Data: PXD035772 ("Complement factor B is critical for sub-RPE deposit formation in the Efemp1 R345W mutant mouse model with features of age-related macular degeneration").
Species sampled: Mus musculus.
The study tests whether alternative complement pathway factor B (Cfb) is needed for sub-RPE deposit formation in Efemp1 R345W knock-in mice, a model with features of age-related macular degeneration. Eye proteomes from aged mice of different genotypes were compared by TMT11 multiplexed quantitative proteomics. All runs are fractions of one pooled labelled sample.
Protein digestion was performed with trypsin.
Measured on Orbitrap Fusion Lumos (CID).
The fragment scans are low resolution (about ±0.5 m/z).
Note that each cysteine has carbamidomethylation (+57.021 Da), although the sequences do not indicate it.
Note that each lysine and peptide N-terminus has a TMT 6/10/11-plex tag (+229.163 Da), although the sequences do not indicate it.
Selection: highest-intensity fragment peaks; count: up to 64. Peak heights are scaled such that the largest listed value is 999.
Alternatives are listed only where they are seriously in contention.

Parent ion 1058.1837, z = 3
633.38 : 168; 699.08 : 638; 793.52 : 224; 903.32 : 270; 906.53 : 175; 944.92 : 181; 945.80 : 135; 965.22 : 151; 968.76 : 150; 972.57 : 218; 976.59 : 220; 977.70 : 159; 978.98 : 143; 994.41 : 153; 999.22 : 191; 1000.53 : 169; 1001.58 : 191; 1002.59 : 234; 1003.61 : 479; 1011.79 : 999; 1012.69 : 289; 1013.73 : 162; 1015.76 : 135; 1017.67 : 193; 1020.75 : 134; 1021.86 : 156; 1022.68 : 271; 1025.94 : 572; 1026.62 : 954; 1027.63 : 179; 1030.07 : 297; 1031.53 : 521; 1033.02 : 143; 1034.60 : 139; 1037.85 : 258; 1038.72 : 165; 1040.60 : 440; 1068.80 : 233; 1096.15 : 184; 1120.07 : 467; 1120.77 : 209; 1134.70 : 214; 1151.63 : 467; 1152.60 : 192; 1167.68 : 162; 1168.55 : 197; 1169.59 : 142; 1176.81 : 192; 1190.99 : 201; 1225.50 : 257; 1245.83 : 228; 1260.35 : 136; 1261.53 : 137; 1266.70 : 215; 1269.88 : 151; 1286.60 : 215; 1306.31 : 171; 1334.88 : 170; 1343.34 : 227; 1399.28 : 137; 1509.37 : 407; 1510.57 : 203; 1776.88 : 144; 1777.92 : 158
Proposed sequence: EENPTVRPEDYVFTDNMICAGEK, probability 99%
Monoisotopic mass: 3171.5258 Da
Precursor error: +1.1 ppm
Bonds covered: 10 of 22
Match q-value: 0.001
Source protein: Complement C1s-1 subcomponent (C1s1, Q8CG14)
Residues: 600-622
Protein's organism: Mus musculus
Precursor neutral mass: 3171.529 Da
Residues whose order the peaks leave open: E1-E2, N3-D10, Y11-T14, E22-K23
Fragment assignments: 633.38 y4; 793.52 y5; 906.53 y6; 1151.63 y8; 1266.70 y9; 1776.88 y13; 1343.34 y21^2+; 699.08 b10^2+; 1011.79 b15^2+; 1068.80 b16^2+; 1190.99 b18^2+; 1306.31 b20^2+; 1334.88 b21^2+; 1152.60 y8 isotope; 1777.92 y13 isotope